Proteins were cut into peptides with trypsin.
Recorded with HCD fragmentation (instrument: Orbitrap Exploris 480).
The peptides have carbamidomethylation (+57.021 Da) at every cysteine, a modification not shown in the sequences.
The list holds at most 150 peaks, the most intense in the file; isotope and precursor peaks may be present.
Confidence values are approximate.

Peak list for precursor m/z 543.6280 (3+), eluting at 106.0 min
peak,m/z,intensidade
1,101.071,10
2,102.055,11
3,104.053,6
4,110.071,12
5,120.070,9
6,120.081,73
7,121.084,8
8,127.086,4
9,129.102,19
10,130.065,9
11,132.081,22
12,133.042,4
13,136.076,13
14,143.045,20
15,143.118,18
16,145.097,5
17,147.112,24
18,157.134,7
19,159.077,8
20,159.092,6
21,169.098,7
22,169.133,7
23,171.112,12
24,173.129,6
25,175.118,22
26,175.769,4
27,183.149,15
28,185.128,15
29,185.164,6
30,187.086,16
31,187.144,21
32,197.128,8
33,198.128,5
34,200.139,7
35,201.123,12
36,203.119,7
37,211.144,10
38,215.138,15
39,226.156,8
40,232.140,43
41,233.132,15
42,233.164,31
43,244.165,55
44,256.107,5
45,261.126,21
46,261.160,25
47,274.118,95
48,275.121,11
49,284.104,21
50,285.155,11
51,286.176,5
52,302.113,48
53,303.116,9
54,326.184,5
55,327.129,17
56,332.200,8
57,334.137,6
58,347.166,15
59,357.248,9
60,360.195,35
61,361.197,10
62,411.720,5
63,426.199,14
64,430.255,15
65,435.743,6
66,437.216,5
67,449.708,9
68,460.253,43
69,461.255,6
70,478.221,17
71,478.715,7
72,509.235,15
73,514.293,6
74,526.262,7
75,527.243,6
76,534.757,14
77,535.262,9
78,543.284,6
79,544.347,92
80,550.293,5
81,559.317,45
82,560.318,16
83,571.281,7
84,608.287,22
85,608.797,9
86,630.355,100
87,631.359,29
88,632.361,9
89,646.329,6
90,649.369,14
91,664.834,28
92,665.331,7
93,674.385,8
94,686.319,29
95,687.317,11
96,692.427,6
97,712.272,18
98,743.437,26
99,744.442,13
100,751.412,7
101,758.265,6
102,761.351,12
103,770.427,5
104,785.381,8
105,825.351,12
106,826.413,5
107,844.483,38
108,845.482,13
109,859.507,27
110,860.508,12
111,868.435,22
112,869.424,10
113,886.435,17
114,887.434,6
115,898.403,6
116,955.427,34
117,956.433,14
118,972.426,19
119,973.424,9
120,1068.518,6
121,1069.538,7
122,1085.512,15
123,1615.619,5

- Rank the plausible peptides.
  M[+15.9949]IVPNDVTIAVIDGR (secure, 99%)

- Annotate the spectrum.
  175.118 [y1 +R], 232.140 [y2 +G], 347.166 [y3 +D], 460.253 [y4 +I], 559.317 [y5 +V], 630.355 [y6 +A], 743.437 [y7 +I], 844.483 [y8 +T], 261.126 [b2 +M[+15.9949]I], 360.195 [b3 +V], 571.281 [b5 +PN], 686.319 [b6 +D], 785.381 [b7 +V], 886.435 [b8 +T], 197.128 [b2-CH4SO], 868.435 [b8-H2O], 233.132 [a2], 332.200 [a3], 286.176 [internal TIA], 327.129 [internal PND], 426.199 [internal VPND], 527.243 [internal PNDVT], 104.053 [imm. M], 361.197 [b3 isotope], 461.255 [y4 isotope], 560.318 [y5 isotope], 631.359 [y6 isotope], 632.361 [y6 2nd isotope], 687.317 [b6 isotope], 744.442 [y7 isotope], 845.482 [y8 isotope], 887.434 [b8 isotope]
Probable second peptide in the scan: DWLFIGHDCELPK (3+), giving 147.112 [y1], 244.165 [y2], 302.113 [b2], 357.248 [y3], 761.351 [y6], 869.424 [b7], 898.403 [y7], 955.427 [y8]